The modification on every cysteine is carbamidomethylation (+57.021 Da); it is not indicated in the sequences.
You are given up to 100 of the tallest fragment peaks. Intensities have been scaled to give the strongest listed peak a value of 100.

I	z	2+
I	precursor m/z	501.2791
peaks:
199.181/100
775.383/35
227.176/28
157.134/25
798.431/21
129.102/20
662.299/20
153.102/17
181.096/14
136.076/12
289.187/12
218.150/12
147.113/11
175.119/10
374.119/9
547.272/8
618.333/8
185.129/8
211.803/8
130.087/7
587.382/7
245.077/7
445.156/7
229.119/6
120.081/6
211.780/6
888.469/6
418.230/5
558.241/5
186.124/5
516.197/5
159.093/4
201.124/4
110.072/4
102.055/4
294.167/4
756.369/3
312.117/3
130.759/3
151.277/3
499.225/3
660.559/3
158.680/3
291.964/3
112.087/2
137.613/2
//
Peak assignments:
imm(E) 102.055
y1-H2O 129.102
y1-NH3 130.087
y1 147.113
a2 199.181
y2-NH3 201.124
y2 218.150
b2 227.176
ID internal 229.119
DE internal 245.077
y3 289.187
DEE internal 374.119
y4 418.230
DEEA internal 445.156
y5 547.272
y6 662.299
y7 775.383
y8 888.469
Suggested sequence: LLIDEEAAK
Chance of being right: 0.99
Mods: none | Chemical formula: C44H76N10O16 | Theoretical neutral mass: 1000.5441 Da | Precursor mass error: -0.4 ppm | Explained intensity: 61% | Bonds covered: 8 of 8 | Protein: ATP-dependent protease ATPase subunit HslU (hslU, Q0KF69) | Taxon: Cupriavidus necator | Neutral mass: 1000.544 Da

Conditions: This sample is of Cupriavidus necator H16 origin. Sample conditions: strain: Re2058/pCB113 (derived from H16); material: promoter pull-down eluate from crude protein extract; medium: mineral salts medium with canola oil and urea; treatment: promoter DNA pull-down. Proteins were subjected to digestion with trypsin. The instrument in this experiment was Q Exactive HF. Fragment m/z values are singly charged equivalents where a charge could be assigned, and as recorded otherwise.